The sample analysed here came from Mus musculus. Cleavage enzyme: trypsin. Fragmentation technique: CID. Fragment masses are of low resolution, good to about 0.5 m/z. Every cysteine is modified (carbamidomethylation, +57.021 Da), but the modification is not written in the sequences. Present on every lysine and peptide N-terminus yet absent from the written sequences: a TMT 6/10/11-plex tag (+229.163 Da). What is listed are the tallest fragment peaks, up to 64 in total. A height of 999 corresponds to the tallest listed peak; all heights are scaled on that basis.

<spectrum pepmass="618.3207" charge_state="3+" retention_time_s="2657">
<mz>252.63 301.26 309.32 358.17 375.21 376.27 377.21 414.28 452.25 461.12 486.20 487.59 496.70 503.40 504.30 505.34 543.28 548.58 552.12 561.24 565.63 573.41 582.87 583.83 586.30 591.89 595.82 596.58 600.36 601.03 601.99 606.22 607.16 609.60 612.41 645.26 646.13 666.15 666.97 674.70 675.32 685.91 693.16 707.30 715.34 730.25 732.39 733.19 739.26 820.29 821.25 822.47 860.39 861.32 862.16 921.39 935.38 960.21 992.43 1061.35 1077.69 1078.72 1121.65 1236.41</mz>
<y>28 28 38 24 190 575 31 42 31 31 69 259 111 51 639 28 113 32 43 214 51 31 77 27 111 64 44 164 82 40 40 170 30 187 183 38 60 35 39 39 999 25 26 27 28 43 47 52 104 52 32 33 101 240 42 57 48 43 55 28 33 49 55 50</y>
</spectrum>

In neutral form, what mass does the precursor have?
1851.940 Da = 3 × (m/z − 1.00728).

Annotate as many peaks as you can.
376.27 y1 +K, 504.30 y2 +Q, 252.63 y2(2+), 732.39 y4 +DL, 861.32 y5 +E, 358.17 b1 +Q, 486.20 b2 +Q, 820.29 b5 +CSS, 921.39 b6 +T, 992.43 b7 +A, 496.70 b7(2+), 1236.41 b9 +ED, 675.32 b10(2+) +L, 739.26 b11(2+) +Q, 600.36 y3-17, 609.60 b9-18(2+), 561.24 b8(2+) or y8(2+), 612.41 parent-18(3+), 377.21 y1 13C, 505.34 y2 13C, 821.25 b5 13C, 862.16 y5 13C

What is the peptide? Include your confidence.
QQCSSTAEDLQK (99%)

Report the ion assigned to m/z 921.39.
The peak at m/z 921.39 is assigned to b6, which represents the first 6 residues (QQCSST), charge 1+.

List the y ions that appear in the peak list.
y1, y2, y4 and y5.

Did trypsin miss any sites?
Zero.